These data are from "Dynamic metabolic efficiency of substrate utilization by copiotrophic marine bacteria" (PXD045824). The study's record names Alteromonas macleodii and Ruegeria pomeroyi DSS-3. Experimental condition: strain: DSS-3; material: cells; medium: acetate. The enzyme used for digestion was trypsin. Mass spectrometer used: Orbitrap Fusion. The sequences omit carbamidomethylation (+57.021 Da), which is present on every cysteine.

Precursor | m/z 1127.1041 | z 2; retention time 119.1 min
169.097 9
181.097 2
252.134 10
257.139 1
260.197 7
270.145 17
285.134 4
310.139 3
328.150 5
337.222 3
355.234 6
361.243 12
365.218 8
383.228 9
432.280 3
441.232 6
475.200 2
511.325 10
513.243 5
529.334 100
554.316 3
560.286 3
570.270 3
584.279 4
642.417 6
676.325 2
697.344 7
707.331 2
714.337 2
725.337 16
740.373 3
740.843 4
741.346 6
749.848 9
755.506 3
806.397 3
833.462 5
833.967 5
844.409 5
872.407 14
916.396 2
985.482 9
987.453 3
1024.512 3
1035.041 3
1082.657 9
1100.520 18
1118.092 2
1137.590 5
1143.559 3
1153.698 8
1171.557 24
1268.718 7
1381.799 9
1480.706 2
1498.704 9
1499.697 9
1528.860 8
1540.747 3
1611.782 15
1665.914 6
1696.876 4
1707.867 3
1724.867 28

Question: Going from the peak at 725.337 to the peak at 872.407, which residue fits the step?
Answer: Subtraction gives 147.070, which matches the residue mass of phenylalanine (F) (147.068).

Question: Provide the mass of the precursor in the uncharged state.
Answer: Mass (neutral) 2252.194 Da, computed as (m/z − 1.00728) × 2.

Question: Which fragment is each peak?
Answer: 260.20 [y2]; 361.24 [y3]; 432.28 [y4]; 529.33 [y5]; 642.42 [y6]; 755.51 [y7]; 1082.66 [y10]; 1153.70 [y11]; 1268.72 [y12]; 1381.80 [y13]; 1528.86 [y14]; 1665.91 [y15]; 833.46 [y15++]; 1035.04 [y19++]; 725.34 [b7]; 872.41 [b8]; 985.48 [b9]; 1100.52 [b10]; 1171.56 [b11]; 1498.70 [b14]; 749.85 [b14++]; 1611.78 [b15]; 806.40 [b15++]; 1724.87 [b16]; 511.33 [y5-H2O]; 570.27 [b6-H2O]; 707.33 [b7-H2O]; 676.33 [b13-H2O++]; 1480.71 [b14-H2O]; 740.84 [b14-H2O++]; 697.34 [a7]; 844.41 [a8]; 1143.56 [a11]; 1696.88 [a16]; 1118.09 [parent-H2O++]; 169.10 [AP internal]; 252.13 [APT-H2O internal]; 257.14 [HF-CO internal]; 270.15 [APT internal]; 285.13 [HF internal]; 310.14 [PTE-H2O internal]; 328.15 [PTE internal]; 383.23 [IPAT internal]; 441.23 [PTEL internal]; 513.24 [HFLD internal]; 554.32 [PTELI internal]; 741.35 [b14-H2O++ isotope]; 833.97 [y15++ isotope]; 1499.70 [b14 isotope]

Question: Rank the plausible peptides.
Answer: LASCGVHFLDAPTELIPATLK, probability 99%

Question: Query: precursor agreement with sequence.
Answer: The calculated m/z is 1127.1010, so the error is +2.7 ppm.

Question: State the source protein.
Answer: Putrescine-binding periplasmic protein (potF, Q5LMU3, Ruegeria pomeroyi), residues 164 to 184.

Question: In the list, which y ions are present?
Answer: y2, y3, y4, y5, y6, y7, y10, y11, y12, y13, y14, y15 and y19.

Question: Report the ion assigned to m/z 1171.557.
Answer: At m/z 1171.557: b11, corresponding to the first 11 residues (LASCGVHFLDA), charge 1+.